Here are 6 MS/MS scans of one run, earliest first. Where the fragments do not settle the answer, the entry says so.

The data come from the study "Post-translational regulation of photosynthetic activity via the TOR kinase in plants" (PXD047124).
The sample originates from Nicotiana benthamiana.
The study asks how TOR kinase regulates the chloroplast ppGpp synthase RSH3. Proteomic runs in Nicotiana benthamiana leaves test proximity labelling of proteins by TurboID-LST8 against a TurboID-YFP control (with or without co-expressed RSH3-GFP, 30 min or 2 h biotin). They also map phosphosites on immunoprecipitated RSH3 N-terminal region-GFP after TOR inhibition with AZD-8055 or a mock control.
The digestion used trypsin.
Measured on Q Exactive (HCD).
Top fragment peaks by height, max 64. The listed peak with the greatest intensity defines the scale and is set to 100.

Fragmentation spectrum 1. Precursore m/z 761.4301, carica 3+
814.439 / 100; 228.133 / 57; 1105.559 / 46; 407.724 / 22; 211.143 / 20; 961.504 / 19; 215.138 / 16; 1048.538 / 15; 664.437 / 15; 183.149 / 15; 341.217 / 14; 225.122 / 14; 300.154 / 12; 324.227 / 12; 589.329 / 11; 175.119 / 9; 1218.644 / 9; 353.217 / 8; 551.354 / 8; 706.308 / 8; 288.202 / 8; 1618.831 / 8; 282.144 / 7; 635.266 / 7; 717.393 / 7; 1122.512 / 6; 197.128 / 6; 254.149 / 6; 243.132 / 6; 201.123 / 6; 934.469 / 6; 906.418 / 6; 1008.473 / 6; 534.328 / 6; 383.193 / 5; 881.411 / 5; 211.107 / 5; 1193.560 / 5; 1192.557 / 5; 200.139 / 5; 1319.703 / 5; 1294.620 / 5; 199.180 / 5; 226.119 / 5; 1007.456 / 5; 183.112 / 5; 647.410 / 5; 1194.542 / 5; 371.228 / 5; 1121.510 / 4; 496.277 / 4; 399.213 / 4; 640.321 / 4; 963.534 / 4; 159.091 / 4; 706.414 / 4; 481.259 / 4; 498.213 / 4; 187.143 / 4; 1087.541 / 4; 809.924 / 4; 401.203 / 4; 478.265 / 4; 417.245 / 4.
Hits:
* LNLPILPTTTIGSFPQTAELR, 0.75
Peaks accounted for: {"y(7)": 814.439, "b(2)": 228.133, "y(10)": 1105.559, "y(7)^2+": 407.724, "internal LP": 211.143, "y(8)": 961.504, "internal TI": 215.138, "y(9)": 1048.538, "b(6)": 664.437, "internal LP-28": 183.149, "b(3)": 341.217, "internal EL-18": 225.122, "internal PTT": 300.154, "internal LPI": 324.227, "y(5)": 589.329, "y(1)": 175.119, "y(11)": 1218.644, "b(5)": 551.354, "y(2)": 288.202, "y(15)": 1618.831, "internal PTT-18": 282.144, "y(6)": 717.393, "internal TI-18": 197.128, "internal EL": 243.132, "b(5)-17": 534.328, "b(2)-17": 211.107, "a(2)": 200.139, "y(12)": 1319.703, "internal PQ": 226.119, "b(6)-17": 647.410, "y(7)-17^2+": 399.213, "y(8)^2+": 481.259, "internal TI-28": 187.143, "y(10)-18": 1087.541, "y(15)^2+": 809.924, "internal PTTT": 401.203, "y(3)": 417.245}

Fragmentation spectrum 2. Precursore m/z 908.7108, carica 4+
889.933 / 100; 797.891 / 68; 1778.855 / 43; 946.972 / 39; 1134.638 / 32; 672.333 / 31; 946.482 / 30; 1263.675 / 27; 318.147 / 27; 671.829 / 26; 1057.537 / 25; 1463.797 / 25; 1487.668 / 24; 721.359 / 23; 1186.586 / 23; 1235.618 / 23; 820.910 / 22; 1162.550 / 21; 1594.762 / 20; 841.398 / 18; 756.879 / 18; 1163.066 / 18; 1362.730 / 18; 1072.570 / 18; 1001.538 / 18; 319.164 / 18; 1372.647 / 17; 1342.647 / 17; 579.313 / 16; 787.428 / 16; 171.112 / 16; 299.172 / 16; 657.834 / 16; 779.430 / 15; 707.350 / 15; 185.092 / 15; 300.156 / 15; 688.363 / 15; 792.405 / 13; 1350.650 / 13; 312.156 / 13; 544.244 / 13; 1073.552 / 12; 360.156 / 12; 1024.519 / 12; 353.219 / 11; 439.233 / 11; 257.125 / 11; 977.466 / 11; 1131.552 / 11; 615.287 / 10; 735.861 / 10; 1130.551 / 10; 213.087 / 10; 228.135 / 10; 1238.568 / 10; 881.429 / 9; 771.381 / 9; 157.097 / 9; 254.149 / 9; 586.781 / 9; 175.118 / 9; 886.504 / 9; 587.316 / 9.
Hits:
* AIMLADM(+15.99)AHISGLVAAGVIPSPFDYADVVTTTTHK selected as M+3, 0.45
* AIM(+15.99)LADMAHISGLVAAGVIPSPFDYADVVTTTTHK selected as M+3, 0.40
Peaks accounted for (first sequence): {"y(16)^2+": 889.933, "y(14)^2+": 797.891, "y(16)": 1778.855, "y(17)^2+": 946.482, "y(34)^3+": 1186.586, "y(11)": 1235.618, "y(14)": 1594.762, "y(15)^2+": 841.398, "y(10)": 1072.570, "y(9)": 1001.538, "y(7)": 787.428, "internal VAAG": 299.172, "internal LAD": 300.156, "y(6)": 688.363, "y(12)": 1350.650, "internal PFD": 360.156, "y(19)^2+": 1024.519, "internal AGV": 228.135, "y(16)-17^2+": 881.429, "y(8)": 886.504, "y(5)": 587.316}

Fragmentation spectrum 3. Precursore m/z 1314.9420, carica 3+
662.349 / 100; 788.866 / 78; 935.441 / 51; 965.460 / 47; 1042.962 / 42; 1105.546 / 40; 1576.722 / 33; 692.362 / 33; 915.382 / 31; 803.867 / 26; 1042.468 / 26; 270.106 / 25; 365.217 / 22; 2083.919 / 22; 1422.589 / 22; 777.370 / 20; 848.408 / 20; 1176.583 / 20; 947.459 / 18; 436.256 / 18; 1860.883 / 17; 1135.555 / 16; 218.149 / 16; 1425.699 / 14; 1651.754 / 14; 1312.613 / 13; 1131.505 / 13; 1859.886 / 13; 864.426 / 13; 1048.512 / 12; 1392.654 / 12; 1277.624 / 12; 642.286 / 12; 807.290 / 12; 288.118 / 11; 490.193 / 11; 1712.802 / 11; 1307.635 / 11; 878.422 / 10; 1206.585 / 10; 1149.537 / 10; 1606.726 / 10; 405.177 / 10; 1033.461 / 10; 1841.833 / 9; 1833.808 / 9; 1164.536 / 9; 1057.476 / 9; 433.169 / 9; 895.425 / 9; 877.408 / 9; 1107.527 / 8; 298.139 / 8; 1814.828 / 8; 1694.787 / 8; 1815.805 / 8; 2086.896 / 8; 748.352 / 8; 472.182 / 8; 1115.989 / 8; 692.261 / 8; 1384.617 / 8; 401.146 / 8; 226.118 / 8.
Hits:
* YLGPFSAQTPSYLTGEFPGDYGW(+15.99)DTAGLSADPEAFAK, 0.70
Peaks accounted for: {"y(6)": 662.349, "y(15)-18^2+": 788.866, "y(9)": 935.441, "b(9)": 965.460, "y(20)^2+ isotope": 1042.962, "y(11)": 1105.546, "y(15)-18": 1576.722, "y(20)^2+": 1042.468, "internal PGD": 270.106, "y(3)": 365.217, "y(20)": 2083.919, "y(7)": 777.370, "y(8)": 848.408, "y(12)": 1176.583, "b(9)-18": 947.459, "y(4)": 436.256, "b(17) isotope": 1860.883, "y(2)": 218.149, "b(13)": 1425.699, "y(16)": 1651.754, "b(12)": 1312.613, "b(17)": 1859.886, "b(8)": 864.426, "y(10)": 1048.512, "y(14)": 1392.654, "y(13)": 1277.624, "internal TGE": 288.118, "internal W(+15.99)DTA": 490.193, "b(16)": 1712.802, "b(11)": 1149.537, "y(20)-18^2+": 1033.461, "b(17)-18": 1841.833, "y(35)^2+": 1833.808, "internal PGDY": 433.169, "internal PEA": 298.139, "y(17)": 1814.828, "b(16)-18": 1694.787, "y(21)^2+": 1115.989, "internal PGDYGW(+15.99)": 692.261}

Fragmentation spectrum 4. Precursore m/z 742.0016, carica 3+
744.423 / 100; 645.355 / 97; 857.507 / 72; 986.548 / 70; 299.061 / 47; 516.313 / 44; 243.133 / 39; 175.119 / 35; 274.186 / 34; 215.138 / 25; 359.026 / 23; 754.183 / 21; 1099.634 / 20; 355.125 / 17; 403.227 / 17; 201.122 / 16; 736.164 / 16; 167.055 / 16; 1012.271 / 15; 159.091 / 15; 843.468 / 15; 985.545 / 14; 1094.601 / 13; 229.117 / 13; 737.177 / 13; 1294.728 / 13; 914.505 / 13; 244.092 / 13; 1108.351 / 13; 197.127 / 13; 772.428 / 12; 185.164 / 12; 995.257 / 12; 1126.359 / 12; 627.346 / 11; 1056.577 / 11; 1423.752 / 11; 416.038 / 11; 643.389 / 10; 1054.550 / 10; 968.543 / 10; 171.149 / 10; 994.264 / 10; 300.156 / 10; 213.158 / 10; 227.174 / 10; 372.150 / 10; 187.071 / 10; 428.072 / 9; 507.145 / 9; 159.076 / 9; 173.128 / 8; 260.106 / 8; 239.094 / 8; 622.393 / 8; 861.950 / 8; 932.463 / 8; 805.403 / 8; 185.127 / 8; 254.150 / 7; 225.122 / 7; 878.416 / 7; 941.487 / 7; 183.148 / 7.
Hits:
* QDQVDDEELLELVELEVR with an iron(III) ion in place of three protons (+52.911 Da); the site is not settled, 0.90
Peaks accounted for: {"y(6)": 744.423, "y(5)": 645.355, "y(7)": 857.507, "y(8)": 986.548, "y(4)": 516.313, "internal EL": 243.133, "y(1)": 175.119, "y(2)": 274.186, "internal EL-28": 215.138, "b(6)": 754.183, "y(9)": 1099.634, "b(3)-17": 355.125, "y(3)": 403.227, "internal VE-28": 201.122, "b(8)": 1012.271, "internal VE": 229.117, "b(2)": 244.092, "internal LV-28": 185.164, "y(5)-18": 627.346, "y(8)-18": 968.543, "b(8)-18": 994.264, "internal LV": 213.158, "internal LL": 227.174, "b(3)": 372.150, "internal EL-18": 225.122}

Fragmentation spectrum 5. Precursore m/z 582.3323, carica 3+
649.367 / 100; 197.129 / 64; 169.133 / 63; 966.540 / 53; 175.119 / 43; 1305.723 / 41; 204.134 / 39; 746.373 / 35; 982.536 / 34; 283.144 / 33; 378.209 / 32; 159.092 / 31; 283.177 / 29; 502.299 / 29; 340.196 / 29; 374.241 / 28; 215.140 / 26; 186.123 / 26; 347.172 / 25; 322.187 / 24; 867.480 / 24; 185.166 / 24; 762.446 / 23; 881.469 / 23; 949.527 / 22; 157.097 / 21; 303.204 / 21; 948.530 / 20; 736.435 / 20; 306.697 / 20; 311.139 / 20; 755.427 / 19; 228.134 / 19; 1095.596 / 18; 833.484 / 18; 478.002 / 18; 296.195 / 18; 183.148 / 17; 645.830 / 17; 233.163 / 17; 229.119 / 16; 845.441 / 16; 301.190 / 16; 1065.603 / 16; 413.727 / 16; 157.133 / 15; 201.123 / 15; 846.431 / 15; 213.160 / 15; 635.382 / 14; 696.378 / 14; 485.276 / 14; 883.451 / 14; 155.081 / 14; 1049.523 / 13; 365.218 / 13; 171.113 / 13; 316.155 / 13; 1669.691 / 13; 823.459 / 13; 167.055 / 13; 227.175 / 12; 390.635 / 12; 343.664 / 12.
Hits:
* VGPGKPLFDAIFQAVGK selected as M+1, 0.99
Peaks accounted for: {"y(6)": 649.367, "y(12)": 1305.723, "y(2)": 204.134, "b(10)": 982.536, "internal PGK": 283.177, "y(5)": 502.299, "internal GPGK": 340.196, "y(4)": 374.241, "y(2)-18": 186.123, "internal FQA": 347.172, "y(7)": 762.446, "y(9) isotope": 949.527, "b(2)": 157.097, "y(3)": 303.204, "y(9)": 948.530, "internal AVG": 228.134, "y(10)": 1095.596, "y(8)": 833.484, "y(5)-17": 485.276}

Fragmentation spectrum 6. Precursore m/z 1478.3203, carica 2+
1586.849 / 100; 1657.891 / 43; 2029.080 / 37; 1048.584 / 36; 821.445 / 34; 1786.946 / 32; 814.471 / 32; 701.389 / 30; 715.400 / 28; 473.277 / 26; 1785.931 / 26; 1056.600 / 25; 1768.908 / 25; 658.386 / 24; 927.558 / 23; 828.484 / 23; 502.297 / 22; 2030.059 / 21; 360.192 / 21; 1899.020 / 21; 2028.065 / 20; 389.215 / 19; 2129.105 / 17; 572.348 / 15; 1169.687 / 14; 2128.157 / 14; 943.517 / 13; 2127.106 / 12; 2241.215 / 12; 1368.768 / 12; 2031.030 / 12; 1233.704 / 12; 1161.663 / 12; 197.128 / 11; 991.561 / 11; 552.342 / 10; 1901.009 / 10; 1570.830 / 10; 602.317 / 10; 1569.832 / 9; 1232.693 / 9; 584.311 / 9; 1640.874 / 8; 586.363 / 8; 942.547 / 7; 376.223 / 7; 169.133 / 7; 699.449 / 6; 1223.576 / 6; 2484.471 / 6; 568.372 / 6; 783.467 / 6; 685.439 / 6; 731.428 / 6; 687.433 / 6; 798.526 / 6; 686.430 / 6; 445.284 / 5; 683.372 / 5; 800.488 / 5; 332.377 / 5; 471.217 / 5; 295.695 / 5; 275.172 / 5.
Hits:
* LLEPVYLVEIQAPEQALGGIYGVLNQK selected as M+1, 0.99
Peaks accounted for: {"y(15)": 1586.849, "y(16)": 1657.891, "y(19) isotope": 2029.080, "y(10)": 1048.584, "y(7)": 821.445, "y(17) isotope": 1786.946, "internal PVYLVE": 701.389, "b(6)": 715.400, "internal PVYL": 473.277, "y(17)": 1785.931, "b(9)": 1056.600, "y(17)-17": 1768.908, "y(6)": 658.386, "b(8)": 927.558, "b(7)": 828.484, "y(4)": 502.297, "internal PVY": 360.192, "y(18)": 1899.020, "y(19)": 2028.065, "y(3)": 389.215, "b(10)": 1169.687, "y(20)": 2127.106, "b(12)": 1368.768, "y(12) isotope": 1233.704, "y(11)": 1161.663, "internal PV": 197.128, "y(9)": 991.561, "b(5)": 552.342, "y(15)-17 isotope": 1570.830, "y(15)-17": 1569.832, "y(12)": 1232.693, "y(16)-17": 1640.874, "internal VYL": 376.223, "internal PV-28": 169.133, "a(7)": 800.488, "y(2)": 275.172}